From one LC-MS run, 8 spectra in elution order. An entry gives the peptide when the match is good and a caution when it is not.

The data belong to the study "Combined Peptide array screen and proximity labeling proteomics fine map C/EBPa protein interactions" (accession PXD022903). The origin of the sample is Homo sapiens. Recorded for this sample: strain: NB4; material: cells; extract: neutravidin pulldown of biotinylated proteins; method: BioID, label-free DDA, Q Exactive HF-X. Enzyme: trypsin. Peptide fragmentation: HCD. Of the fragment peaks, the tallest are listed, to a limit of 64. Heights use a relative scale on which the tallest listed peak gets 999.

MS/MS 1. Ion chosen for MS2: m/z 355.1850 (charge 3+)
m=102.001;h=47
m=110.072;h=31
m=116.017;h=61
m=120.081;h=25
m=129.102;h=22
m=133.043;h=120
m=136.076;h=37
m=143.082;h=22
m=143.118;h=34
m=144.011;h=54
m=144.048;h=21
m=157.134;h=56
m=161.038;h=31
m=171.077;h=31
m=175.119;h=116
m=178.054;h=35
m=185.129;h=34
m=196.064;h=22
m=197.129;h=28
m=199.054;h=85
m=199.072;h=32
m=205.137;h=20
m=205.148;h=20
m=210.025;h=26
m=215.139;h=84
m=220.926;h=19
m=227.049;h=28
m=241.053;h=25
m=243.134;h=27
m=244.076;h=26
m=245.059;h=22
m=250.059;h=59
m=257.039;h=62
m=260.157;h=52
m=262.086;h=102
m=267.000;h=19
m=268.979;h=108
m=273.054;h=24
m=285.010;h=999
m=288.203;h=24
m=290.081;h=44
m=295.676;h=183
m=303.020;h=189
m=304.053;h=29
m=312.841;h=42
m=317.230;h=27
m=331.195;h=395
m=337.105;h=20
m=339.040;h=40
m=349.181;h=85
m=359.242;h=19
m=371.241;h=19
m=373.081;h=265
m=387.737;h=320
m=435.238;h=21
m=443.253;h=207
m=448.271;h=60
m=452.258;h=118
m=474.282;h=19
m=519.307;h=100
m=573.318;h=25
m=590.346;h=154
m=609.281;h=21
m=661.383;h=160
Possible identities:
* C(cam)ELAAAMK(me)R | 90%
Formula: C43H78N14O13S2 | Calculated monoisotopic mass: 1062.5314 Da | Error: +1.6 ppm | From protein: Lysozyme C (LYZ, P00698)
Assignments: 331.195 y6^2+; 387.737 y7^2+; 443.253 y8-H2O^2+; 295.676 y5^2+; 661.383 y6; 590.346 y5; 133.043 a1; 452.258 y8^2+; 175.119 y1; 262.086 a2; 519.307 y4; 349.181 parent-H2O^3+; 215.139 int. EL-CO; 448.271 y3; 157.134 int. LA-CO; 260.157 y4^2+; 290.081 b2; 185.129 int. LA; 243.134 int. EL; 317.230 y2; 573.318 y5-NH3; 143.082 int. AA

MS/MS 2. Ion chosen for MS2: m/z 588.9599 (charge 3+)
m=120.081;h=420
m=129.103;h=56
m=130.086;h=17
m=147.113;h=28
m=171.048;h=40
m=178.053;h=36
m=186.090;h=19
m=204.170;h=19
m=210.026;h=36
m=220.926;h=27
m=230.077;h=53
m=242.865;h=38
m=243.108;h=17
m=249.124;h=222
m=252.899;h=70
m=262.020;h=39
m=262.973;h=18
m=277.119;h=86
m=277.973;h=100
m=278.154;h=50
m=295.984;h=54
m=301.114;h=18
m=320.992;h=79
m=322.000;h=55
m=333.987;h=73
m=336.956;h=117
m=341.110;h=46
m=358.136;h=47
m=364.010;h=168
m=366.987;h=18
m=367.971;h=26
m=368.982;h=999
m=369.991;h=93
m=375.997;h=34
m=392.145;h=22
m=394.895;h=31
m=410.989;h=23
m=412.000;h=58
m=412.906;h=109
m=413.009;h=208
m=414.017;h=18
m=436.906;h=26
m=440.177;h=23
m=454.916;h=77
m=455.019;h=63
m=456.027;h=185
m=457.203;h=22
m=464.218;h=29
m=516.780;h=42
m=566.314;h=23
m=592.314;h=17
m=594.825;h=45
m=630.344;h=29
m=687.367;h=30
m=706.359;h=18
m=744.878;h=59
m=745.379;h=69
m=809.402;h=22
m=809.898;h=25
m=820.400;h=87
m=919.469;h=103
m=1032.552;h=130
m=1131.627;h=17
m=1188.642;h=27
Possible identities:
* FEDNAGVIVNNKGEMK | 99%
Formula: C75H121N21O26S | Calculated monoisotopic mass: 1763.8512 Da | Error: +3.8 ppm | From protein: Large ribosomal subunit protein uL14 (RPL23, P62829)
Assignments: 120.081 imm(F); 249.124 a2; 1032.552 y9; 919.469 y8; 820.400 y7; 277.119 b2; 745.379 y14^2+ isotope; 744.878 y14^2+; 129.103 y1-H2O; 278.154 y2; 358.136 int. DNAG; 594.825 y11^2+; 516.780 y9^2+; 687.367 y13^2+; 630.344 y12^2+; 464.218 y4; 147.113 y1; 1188.642 y11; 809.898 y15^2+ isotope; 566.314 y10^2+; 392.145 b3; 809.402 y15^2+; 706.359 y6; 301.114 int. DNA; 243.108 int. NAG; 130.086 y1-NH3; 1131.627 y10; 592.314 y5

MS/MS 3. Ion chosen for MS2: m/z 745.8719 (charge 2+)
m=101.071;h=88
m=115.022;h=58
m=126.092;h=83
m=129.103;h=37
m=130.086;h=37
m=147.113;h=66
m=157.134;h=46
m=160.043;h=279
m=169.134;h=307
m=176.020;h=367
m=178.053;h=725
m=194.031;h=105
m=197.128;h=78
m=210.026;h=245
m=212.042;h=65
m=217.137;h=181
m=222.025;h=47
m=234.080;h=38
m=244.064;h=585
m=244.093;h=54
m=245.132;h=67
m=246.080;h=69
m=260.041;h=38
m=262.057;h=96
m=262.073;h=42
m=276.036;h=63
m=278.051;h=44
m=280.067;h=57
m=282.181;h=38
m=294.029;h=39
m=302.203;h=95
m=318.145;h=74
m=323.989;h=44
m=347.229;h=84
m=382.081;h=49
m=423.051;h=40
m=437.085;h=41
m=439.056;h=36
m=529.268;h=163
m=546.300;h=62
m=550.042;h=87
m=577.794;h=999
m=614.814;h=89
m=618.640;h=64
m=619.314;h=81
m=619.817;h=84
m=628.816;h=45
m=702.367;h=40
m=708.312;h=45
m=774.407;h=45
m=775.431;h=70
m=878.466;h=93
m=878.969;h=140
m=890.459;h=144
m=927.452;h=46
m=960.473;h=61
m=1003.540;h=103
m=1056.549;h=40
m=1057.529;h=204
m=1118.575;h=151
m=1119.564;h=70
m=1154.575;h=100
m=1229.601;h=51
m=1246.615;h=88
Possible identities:
* FSTPPGELDGGISGR with an M+1 precursor | 80%
Assignments: 577.794 y12^2+; 1057.529 y11; 529.268 y11^2+; 1154.575 y12; 619.817 y13-H2O^2+ isotope; 619.314 y13-H2O^2+; 318.145 b3-H2O; 546.300 y6; 960.473 y10; 774.407 y8

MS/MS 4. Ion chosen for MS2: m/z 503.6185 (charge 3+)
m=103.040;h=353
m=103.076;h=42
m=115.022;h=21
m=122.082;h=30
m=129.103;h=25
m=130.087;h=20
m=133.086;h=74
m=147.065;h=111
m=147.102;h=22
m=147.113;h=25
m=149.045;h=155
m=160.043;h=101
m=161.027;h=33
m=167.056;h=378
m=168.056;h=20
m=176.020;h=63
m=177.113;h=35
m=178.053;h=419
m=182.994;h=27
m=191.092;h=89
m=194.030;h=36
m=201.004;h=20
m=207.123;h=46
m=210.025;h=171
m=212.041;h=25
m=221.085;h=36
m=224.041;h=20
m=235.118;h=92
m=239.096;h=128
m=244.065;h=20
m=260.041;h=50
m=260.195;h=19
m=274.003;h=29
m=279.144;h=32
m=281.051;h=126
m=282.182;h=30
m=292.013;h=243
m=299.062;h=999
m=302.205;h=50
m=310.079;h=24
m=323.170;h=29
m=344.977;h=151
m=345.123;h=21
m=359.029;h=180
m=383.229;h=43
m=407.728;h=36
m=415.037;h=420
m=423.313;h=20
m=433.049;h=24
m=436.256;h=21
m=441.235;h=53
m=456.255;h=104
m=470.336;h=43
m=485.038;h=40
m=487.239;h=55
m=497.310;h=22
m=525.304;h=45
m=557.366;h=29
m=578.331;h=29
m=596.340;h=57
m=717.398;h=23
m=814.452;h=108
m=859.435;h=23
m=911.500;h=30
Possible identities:
* APLATAAPPC(cam)SPLLK with an M+2 precursor | 90%
Formula: C68H115N17O19S | Calculated monoisotopic mass: 1505.8276 Da | From protein: CCAAT/enhancer-binding protein epsilon (CEBPE, Q15744)
Assignments: 814.452 y7; 456.255 y8^2+; 596.340 b7; 525.304 b6; 470.336 y4; 407.728 y7^2+; 911.500 y8; 282.182 b3; 578.331 b7-H2O; 557.366 y5; 129.103 y1-H2O; 147.113 y1; 717.398 y6; 497.310 a6; 436.256 b5-H2O; 130.087 y1-NH3; 260.195 y2

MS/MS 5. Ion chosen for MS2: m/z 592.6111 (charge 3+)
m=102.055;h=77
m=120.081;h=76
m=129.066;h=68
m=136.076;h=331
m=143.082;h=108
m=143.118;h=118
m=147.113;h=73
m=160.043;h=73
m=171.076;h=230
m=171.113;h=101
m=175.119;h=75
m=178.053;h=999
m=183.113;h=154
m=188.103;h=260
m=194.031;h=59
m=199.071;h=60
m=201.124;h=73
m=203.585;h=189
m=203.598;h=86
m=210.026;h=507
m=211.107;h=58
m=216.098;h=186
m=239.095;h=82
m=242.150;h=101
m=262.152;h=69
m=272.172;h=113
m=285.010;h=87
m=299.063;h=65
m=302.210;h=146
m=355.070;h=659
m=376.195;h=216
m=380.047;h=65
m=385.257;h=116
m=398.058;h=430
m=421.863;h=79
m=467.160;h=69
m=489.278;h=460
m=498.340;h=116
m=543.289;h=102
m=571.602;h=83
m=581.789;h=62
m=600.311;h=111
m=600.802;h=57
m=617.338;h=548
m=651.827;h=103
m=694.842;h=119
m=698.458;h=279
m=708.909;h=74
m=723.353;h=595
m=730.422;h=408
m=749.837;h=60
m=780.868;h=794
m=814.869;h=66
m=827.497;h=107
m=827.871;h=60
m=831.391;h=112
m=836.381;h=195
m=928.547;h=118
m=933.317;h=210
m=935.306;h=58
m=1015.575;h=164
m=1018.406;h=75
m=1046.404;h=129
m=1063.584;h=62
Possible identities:
* NTDGSTDYGILQINSR + a sodium ion in place of a proton (+21.982 Da) (site open) | 90%
From protein: Lysozyme C (LYZ, P00698)
Assignments: 780.868 y14^2+; 723.353 y13^2+; 617.338 y5; 489.278 y4; 730.422 y6; 136.076 imm(Y); 188.103 a2; 376.195 y3; 933.317 b9; 216.098 b2; 1046.404 b10; 694.842 y12^2+; 143.118 int. GI-CO; 831.391 y15^2+; 600.311 y5-NH3; 242.150 int. LQ; 171.113 int. GI; 175.119 y1; 1018.406 a10; 262.152 y2; 1063.584 y9; 199.071 b2-NH3; 600.802 y10^2+

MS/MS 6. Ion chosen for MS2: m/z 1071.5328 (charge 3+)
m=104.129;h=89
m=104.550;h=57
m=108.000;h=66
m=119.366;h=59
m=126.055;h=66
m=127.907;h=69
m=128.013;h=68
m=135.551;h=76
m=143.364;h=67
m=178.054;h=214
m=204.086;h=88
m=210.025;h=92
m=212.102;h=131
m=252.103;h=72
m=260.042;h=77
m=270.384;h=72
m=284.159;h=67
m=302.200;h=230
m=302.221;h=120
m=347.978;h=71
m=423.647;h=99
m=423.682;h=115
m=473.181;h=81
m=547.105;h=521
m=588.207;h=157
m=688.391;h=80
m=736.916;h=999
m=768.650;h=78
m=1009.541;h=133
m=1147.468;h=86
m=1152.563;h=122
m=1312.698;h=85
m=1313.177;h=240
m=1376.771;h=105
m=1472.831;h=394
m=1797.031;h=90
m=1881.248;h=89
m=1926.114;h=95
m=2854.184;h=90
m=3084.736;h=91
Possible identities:
* DPC(cam)SQPEEQGVTSPNIPPVGLPVVSHNGATK with an M+1 precursor | 60%
Assignments: 736.916 y15^2+; 1472.831 y15; 588.207 b5; 1009.541 y10; 1797.031 y18; 1312.698 y26^2+; 473.181 int. PC(cam)SQ; 688.391 y14^2+

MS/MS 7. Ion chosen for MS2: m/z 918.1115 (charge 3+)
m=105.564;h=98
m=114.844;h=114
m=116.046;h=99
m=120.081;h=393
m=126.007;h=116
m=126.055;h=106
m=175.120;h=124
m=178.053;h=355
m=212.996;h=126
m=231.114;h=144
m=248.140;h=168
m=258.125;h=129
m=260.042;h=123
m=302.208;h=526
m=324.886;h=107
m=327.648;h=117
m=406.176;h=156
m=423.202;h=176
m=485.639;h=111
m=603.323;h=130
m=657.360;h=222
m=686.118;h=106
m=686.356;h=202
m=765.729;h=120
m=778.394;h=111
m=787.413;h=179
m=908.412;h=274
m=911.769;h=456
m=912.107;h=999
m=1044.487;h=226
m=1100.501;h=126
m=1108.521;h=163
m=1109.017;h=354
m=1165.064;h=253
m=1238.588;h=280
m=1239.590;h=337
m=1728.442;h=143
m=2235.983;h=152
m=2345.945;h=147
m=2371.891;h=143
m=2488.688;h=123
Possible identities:
* QFFLQC(cam)LNLRPSAAGDSC(cam)PGTQAGR with an M+1 precursor | 90%
Formula: C116H183N37O37S2 | Calculated monoisotopic mass: 2750.3017 Da | From protein: Zinc finger protein 516 (ZNF516, Q92618)
Assignments: 912.107 parent-NH3^3+; 911.769 parent-H2O^3+; 120.081 imm(F); 1109.017 y21^2+ isotope; 1238.588 y23^2+; 1165.064 y22^2+; 1044.487 y20^2+; 686.356 y7; 423.202 b3; 248.140 a2; 1108.521 y21^2+; 406.176 b3-NH3; 258.125 b2-H2O; 175.120 y1

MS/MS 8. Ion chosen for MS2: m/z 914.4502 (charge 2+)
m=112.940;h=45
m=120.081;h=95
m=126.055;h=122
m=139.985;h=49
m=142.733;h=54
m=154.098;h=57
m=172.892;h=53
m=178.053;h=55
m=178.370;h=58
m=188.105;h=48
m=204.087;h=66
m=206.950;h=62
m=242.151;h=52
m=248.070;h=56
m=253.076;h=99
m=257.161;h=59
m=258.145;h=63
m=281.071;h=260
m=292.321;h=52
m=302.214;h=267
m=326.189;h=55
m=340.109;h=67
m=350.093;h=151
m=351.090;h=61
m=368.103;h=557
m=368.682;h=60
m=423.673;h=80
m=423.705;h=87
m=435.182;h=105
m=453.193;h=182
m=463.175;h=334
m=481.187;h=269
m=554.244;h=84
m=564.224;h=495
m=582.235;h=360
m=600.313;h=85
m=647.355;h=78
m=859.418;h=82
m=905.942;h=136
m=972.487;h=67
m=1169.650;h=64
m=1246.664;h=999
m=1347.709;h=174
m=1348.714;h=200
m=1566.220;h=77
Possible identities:
* C(pyrocam)HSLTPNFLQMQLQK | 40%
Assignments: 1246.664 y10; 368.103 b3; 564.224 b5-H2O; 582.235 b5; 463.175 b4-H2O; 481.187 b4; 281.071 b2; 1348.714 y11 isotope; 453.193 a4; 1347.709 y11; 350.093 b3-H2O; 905.942 parent-NH3^2+; 253.076 a2; 120.081 imm(F); 600.313 int. PNFLQ; 554.244 a5; 647.355 y5; 340.109 a3; 258.145 y2-NH3; 257.161 y2-H2O; 242.151 int. LQ